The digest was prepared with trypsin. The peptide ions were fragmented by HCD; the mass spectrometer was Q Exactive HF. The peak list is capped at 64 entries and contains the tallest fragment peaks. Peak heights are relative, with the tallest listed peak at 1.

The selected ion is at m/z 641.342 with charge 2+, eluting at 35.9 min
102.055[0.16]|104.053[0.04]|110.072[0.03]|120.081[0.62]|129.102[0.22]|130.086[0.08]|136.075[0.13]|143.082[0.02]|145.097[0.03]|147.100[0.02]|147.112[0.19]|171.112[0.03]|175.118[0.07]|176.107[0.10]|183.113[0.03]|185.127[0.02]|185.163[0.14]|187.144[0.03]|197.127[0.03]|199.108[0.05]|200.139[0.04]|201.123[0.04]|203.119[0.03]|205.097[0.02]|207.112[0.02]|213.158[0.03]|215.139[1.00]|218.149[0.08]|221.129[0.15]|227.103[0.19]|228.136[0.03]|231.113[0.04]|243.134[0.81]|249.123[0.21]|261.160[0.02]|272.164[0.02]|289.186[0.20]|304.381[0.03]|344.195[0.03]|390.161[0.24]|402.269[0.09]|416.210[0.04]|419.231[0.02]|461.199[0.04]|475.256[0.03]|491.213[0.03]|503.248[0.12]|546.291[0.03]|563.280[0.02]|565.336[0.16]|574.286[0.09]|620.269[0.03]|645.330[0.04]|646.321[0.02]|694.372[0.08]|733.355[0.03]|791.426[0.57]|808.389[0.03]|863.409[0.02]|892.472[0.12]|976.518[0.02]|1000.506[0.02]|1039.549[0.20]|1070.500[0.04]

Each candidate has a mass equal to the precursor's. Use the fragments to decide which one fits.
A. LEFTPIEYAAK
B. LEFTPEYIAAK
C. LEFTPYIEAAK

Option: B; peptide: LEFTPEYIAAK. Matched b and y ions by option: 8 for A, 10 for B and 8 for C.

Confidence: high, 99%
Marked peaks: E immonium = 102.055 | F immonium = 120.081 | y1-H2O = 129.102 | y1-NH3 = 130.086 | Y immonium = 136.075 | AA internal = 143.082 | y1 = 147.112 | TP-CO internal = 171.112 | IA internal = 185.127 | TP internal = 199.108 | y2-H2O = 200.139 | y2-NH3 = 201.123 | a2 = 215.139 | y2 = 218.149 | FT-CO internal = 221.129 | PE internal = 227.103 | FT-H2O internal = 231.113 | b2 = 243.134 | FT internal = 249.123 | y3-NH3 = 272.164 | y3 = 289.186 | y4 = 402.269 | TPEY internal = 491.213 | PEYI internal = 503.248 | y5 = 565.336 | PEYIA internal = 574.286 | y6 = 694.372 | y7 = 791.426 | y8 = 892.472 | y9 = 1039.549